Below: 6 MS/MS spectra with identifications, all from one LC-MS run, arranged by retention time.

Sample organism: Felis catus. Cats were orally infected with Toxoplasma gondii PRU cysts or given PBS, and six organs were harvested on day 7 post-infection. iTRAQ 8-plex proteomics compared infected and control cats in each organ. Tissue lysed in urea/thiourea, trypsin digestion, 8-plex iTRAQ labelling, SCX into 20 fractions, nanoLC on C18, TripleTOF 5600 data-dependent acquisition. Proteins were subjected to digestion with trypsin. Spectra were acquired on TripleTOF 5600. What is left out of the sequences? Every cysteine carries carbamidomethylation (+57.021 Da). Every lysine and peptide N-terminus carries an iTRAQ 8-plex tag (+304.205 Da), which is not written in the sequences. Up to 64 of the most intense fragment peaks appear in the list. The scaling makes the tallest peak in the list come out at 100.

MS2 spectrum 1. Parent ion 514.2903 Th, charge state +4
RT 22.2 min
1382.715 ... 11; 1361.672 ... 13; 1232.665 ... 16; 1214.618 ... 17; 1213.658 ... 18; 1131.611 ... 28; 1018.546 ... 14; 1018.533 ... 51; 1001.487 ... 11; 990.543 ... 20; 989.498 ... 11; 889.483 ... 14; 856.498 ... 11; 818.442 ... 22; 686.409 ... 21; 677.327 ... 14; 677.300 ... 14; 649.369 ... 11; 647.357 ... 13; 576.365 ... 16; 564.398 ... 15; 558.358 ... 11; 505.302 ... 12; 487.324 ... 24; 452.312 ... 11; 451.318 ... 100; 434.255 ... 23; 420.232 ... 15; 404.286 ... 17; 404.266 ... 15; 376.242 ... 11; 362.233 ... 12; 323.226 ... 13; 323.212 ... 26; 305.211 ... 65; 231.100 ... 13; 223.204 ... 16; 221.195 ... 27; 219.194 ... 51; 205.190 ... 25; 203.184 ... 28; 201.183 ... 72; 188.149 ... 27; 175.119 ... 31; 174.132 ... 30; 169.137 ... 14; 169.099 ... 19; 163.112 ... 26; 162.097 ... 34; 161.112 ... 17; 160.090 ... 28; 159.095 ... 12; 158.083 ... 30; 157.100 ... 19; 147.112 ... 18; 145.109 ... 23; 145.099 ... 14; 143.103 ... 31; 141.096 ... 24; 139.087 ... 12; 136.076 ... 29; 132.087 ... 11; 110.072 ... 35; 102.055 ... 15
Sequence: NRNEAELTEELK (0.99)
Explained peaks:
ion	m/z
immonium E	102.055
intact tag	305.211
y_1+	451.318
y_2+	564.398
b_4+	818.442
b_5+	889.483
b_6-NH3+	1001.487
b_6+	1018.533
b_7+	1131.611
b_8+	1232.665
b_9+	1361.672

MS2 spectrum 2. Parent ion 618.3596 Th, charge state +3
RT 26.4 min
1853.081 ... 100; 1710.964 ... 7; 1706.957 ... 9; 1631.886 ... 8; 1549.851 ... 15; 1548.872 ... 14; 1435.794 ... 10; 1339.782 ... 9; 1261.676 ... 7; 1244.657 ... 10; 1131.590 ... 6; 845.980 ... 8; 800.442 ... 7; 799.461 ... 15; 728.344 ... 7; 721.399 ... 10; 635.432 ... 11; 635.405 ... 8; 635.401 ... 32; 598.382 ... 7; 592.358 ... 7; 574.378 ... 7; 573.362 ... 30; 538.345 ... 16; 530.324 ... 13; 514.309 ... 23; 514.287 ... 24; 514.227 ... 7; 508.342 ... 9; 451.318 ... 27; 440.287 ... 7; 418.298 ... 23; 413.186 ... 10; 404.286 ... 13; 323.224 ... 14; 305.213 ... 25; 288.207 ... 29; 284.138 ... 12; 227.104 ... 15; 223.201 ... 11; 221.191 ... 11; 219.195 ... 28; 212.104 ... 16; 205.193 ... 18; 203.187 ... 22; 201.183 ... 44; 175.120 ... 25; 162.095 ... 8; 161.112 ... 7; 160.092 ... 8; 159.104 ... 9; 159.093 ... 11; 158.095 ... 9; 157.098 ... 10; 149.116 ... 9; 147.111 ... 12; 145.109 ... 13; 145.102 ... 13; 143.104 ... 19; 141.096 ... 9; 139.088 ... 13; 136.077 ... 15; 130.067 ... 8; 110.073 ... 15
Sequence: LSSEWKPEIR (0.90)
Explained peaks:
ion	m/z
y_1-NH3+	158.095
immonium W	159.093
y_1+	175.120
y_2+	288.207
intact tag	305.213
b_1+	418.298
b_3+	592.358
b_4+	721.399
b_6+	1339.782
y_9+	1435.794
b_8-NH3+	1548.872
precursor+	1853.081

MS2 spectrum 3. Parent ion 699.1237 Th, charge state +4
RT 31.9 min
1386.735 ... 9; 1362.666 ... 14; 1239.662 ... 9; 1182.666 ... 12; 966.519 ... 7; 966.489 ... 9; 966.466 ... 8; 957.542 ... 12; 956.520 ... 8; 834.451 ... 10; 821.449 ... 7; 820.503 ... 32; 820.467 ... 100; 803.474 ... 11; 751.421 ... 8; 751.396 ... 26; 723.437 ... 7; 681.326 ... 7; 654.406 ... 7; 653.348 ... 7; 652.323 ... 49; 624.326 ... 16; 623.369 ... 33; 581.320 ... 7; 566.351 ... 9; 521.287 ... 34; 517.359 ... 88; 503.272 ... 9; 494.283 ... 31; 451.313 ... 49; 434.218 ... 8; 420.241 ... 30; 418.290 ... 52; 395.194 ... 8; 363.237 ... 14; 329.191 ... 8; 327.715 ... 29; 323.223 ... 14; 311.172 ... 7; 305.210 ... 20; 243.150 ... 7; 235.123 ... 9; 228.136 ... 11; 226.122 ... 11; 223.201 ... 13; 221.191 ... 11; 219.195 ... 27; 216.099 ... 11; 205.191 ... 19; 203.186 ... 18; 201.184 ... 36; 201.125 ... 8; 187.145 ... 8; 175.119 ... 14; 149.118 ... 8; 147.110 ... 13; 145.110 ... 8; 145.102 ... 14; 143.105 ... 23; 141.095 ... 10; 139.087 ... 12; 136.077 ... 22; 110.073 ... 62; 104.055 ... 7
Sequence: DTMVTNLTLNFGPQHPAAHGVLR (0.99)
Explained peaks:
ion	m/z
immonium M	104.055
immonium H	110.073
y_1+	175.119
intact tag	305.210
b_1+	420.241
int QHPA	434.218
b_2-H2O+	503.272
b_2+	521.287
a_3+	624.326
b_3+	652.323
y_7+	723.437
b_4+	751.396
y_8+	820.467
y_9+	957.542
b_6+	966.489
y_11+	1182.666
y_12+	1239.662
y_13+	1386.735

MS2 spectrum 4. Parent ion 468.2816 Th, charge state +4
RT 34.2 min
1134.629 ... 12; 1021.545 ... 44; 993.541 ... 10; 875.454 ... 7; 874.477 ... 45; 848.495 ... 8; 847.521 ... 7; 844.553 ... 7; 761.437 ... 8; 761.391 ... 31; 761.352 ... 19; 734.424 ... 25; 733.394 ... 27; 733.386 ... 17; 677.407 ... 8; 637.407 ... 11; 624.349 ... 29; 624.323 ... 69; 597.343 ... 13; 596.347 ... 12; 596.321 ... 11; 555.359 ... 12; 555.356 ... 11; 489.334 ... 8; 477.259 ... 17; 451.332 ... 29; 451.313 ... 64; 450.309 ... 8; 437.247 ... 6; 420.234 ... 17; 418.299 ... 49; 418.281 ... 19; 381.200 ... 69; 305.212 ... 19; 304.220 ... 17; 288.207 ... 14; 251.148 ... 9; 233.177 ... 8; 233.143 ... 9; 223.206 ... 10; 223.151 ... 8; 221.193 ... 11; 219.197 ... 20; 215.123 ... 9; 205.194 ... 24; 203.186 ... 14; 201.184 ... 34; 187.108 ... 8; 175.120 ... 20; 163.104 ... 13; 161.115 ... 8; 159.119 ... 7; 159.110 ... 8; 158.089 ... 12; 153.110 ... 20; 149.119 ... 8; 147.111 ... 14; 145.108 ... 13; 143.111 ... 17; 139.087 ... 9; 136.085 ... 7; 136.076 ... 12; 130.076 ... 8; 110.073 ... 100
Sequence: DGFHIFIVSVK (0.99)
Explained peaks:
ion	m/z
immonium H	110.073
int VS	187.108
int HI	251.148
intact tag	305.212
b_4++	381.200
b_1+	420.234
y_1+	451.313
b_2+	477.259
y_7++	555.359
b_3+	624.323
y_3+	637.407
a_4+	733.394
b_4+	761.391
b_5+	874.477
a_6+	993.541
b_6+	1021.545
b_7+	1134.629

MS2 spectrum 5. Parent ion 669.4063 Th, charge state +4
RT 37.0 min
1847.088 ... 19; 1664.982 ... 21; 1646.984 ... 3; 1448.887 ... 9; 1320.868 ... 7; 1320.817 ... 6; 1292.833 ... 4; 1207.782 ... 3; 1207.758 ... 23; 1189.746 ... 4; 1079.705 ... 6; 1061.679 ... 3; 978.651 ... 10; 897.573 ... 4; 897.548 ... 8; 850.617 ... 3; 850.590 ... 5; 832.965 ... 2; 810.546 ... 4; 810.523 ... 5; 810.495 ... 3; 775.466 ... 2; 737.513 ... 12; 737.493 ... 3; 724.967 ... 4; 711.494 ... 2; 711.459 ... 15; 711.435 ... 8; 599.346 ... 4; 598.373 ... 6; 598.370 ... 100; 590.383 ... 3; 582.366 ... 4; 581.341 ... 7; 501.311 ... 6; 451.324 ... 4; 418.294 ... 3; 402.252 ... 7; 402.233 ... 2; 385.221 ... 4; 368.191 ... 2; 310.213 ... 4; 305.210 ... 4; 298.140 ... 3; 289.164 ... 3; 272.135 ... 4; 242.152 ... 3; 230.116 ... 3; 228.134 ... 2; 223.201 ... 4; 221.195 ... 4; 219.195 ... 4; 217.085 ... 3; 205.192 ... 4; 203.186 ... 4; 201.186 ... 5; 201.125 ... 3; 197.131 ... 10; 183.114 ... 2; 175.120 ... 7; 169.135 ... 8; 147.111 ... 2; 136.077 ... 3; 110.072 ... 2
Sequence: KIQTQLQTDLSVIPVINR (0.99)
Explained peaks:
ion	m/z
y_1+	175.120
int LS-H2O	183.114
int LS	201.125
int IN	228.134
int QT	230.116
int IQ	242.152
y_2-NH3+	272.135
y_2+	289.164
int VIP	310.213
y_3-NH3+	385.221
y_3+	402.252
y_4+	501.311
y_5-NH3+	581.341
y_5+	598.370
y_6+	711.459
b_7++	724.967
b_1+	737.513
b_8++	775.466
y_7+	810.523
b_2+	850.590
y_8+	897.548
b_3+	978.651
b_4-H2O+	1061.679
b_4+	1079.705
b_5-H2O+	1189.746
b_5+	1207.758
b_6+	1320.868
b_7+	1448.887
b_9-H2O+	1646.984
b_9+	1664.982
b_11-H2O+	1847.088

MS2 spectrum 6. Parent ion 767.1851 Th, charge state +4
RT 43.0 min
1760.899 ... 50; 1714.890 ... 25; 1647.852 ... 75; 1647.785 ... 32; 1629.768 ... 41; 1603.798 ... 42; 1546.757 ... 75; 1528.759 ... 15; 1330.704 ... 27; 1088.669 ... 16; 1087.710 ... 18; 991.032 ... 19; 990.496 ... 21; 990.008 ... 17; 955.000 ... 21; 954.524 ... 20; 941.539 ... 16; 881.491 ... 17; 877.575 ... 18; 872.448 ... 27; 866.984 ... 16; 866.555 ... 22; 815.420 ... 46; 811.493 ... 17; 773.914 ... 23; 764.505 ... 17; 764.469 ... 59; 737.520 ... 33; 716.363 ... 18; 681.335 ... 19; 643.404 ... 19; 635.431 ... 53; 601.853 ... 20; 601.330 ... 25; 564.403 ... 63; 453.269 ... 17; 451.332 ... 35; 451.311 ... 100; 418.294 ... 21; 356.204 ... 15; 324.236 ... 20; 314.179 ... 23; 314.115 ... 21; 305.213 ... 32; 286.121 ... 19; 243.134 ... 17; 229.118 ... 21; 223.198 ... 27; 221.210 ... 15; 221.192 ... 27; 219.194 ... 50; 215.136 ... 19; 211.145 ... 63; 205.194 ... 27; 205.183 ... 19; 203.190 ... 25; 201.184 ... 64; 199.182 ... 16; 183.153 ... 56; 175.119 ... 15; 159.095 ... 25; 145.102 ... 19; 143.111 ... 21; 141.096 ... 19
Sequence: KEYGDETDTLFAPLIEALK (0.99)
Explained peaks:
ion	m/z
intact tag	305.213
y_1+	451.311
int PLIE	453.269
y_2+	564.403
b_5++	601.330
y_3+	635.431
b_1+	737.520
y_4+	764.469
b_9-H2O++	815.420
b_2+	866.555
b_10-NH3++	872.448
y_5+	877.575
b_12++	990.008
y_7+	1087.710
b_6+	1330.704
b_8-H2O+	1528.759
b_8+	1546.757
b_9+	1647.852
b_10+	1760.899